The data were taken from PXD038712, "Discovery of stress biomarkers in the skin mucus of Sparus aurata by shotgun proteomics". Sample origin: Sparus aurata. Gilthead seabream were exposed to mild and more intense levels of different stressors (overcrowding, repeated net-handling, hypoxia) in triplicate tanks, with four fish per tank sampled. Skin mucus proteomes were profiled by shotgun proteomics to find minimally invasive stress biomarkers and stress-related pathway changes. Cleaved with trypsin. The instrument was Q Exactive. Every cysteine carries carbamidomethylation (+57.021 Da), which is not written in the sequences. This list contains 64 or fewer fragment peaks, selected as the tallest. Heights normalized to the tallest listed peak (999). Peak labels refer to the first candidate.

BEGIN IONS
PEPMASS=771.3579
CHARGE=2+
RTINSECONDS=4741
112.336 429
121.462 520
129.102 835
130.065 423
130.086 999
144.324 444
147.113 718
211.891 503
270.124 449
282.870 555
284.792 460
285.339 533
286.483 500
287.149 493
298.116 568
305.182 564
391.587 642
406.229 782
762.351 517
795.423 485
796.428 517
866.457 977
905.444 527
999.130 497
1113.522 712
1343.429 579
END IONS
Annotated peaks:
129.10,y1-18
130.09,y1-17
147.11,y1
287.15,a2
298.12,b2-17
305.18,y3
406.23,y4
762.35,p-18^2
795.42,y7
866.46,y8
1113.52,y10
Candidates:
1) QWNSCAFLETSAK [0.99]
Chemical formula: C67H100N18O22S
Explained intensity: 50%
Bond coverage: 6 of 12
Organism: Sparus aurata